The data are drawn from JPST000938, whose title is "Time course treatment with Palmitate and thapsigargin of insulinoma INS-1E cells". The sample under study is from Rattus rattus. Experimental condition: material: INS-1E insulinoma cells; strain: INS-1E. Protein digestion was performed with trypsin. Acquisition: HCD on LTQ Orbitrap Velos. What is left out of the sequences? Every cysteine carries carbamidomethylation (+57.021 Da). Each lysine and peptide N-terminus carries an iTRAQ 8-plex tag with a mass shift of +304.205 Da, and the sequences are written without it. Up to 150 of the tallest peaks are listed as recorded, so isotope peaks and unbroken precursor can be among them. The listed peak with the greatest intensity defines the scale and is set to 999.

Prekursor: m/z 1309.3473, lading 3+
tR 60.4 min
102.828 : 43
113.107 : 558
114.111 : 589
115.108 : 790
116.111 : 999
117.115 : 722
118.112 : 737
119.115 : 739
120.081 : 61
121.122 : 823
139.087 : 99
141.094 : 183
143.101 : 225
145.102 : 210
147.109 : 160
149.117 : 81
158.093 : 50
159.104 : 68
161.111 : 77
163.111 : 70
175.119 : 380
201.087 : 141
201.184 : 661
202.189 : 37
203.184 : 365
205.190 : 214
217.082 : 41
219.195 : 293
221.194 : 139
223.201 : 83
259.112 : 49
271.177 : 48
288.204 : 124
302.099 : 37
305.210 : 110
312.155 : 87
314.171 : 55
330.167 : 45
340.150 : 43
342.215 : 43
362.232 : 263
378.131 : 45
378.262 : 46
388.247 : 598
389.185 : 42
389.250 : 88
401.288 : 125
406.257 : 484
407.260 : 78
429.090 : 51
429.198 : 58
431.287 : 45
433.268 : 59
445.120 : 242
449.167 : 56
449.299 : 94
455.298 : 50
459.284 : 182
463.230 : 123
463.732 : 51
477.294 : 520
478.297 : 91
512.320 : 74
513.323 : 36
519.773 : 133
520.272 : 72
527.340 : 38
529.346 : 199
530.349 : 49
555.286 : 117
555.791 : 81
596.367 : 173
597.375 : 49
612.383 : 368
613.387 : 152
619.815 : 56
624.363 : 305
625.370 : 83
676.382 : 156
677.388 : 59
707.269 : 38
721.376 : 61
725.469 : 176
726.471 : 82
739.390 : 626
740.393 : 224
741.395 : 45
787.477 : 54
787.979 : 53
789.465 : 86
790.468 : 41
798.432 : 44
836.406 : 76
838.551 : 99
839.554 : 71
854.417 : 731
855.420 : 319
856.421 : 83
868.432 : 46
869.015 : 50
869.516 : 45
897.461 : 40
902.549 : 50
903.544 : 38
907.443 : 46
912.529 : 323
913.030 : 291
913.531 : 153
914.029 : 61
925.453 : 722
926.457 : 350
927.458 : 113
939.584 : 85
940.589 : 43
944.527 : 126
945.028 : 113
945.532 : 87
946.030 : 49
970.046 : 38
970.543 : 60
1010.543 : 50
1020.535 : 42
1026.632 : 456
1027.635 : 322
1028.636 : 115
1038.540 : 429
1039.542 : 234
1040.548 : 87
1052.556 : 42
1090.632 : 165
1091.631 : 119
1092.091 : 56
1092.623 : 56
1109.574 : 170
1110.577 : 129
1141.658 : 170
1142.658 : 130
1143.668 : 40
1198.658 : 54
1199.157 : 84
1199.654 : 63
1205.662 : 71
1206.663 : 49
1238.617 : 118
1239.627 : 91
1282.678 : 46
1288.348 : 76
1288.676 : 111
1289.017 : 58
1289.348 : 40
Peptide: TAFDDAIAELDTLNEDSYKDSTLIM[Oxidation]QLLR
Probability: 99%
Molecular formula: C157[13C]14H277N41[15N]2O59S; Monoisotopic mass: 3925.0128 Da; Error: +1.9 ppm; Share of listed intensity explained: 75%; Bonds covered: 19 of 28; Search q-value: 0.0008; Measured neutral mass: 3925.020 Da; Order not shown by the fragments: L10-D16, S17-K19, S21-T22
Fragment annotation: reporter at 116.111; reporter at 121.122; reporter at 115.108; reporter at 119.115; reporter at 118.112; b5 at 854.417; reporter at 117.115; b6 at 925.453; b4 at 739.390; reporter at 114.111; reporter at 113.107; b2 at 477.294; b1 at 406.257; y9-CH4SO at 1026.632; b7 at 1038.540; y1 at 175.119; y5-CH4SO at 612.383; b6 isotope at 926.457; y13-CH4SO 2+ at 912.529; y9-CH4SO isotope at 1027.635; b5 isotope at 855.420; b3 at 624.363; y13-CH4SO 2+ isotope at 913.030; b7 isotope at 1039.542; b4 isotope at 740.393; y4 at 529.346; b2-H2O at 459.284; y6-CH4SO at 725.469; a3 at 596.367; b8 at 1109.574; y10-CH4SO at 1141.658; y9 at 1090.632; y5 at 676.382; y13-CH4SO 2+ 2nd isotope at 913.531; y5-CH4SO isotope at 613.387; int. AE at 201.087; y10-CH4SO isotope at 1142.658; b8 isotope at 1110.577; y13 2+ at 944.527; y3 at 401.288; y2 at 288.204; y9 isotope at 1091.631; b9 at 1238.617; y9-CH4SO 2nd isotope at 1028.636; y13 2+ isotope at 945.028; b6 2nd isotope at 927.458; cleaved tag at 305.210; y7-CH4SO at 838.551; a2 at 449.299; b2 isotope at 478.297; b9 isotope at 1239.627; b7 2nd isotope at 1040.548; int. LDT-H2O at 312.155; y13 2+ 2nd isotope at 945.532; y6 at 789.465; b5 2nd isotope at 856.421; b3 isotope at 625.370; y6-CH4SO isotope at 726.471; b1 isotope at 407.260; b5-H2O at 836.406; y4-NH3 at 512.320; y7-CH4SO isotope at 839.554; y10 at 1205.662; b4-H2O at 721.376; y13-CH4SO 2+ 3rd isotope at 914.029; y5 isotope at 677.388; int. AELD at 429.198; int. AFDD at 449.167; y9 2nd isotope at 1092.623; int. IAE at 314.171; a7 at 1010.543; y7 at 902.549; y1-NH3 at 158.093; y4 isotope at 530.349; y10 isotope at 1206.663; a3 isotope at 597.375; y13 2+ 3rd isotope at 946.030; y2-NH3 at 271.177; b6-H2O at 907.443; a1 at 378.262; b4 2nd isotope at 741.395; int. LDT at 330.167; int. FDD at 378.131; int. DSYK at 798.432; int. IM[Oxidation]Q at 389.185; b7-H2O at 1020.535; y6 isotope at 790.468; int. DT at 217.082; y10-CH4SO 2nd isotope at 1143.668; a6 at 897.461; y7 isotope at 903.544; int. DDA at 302.099; y4-NH3 isotope at 513.323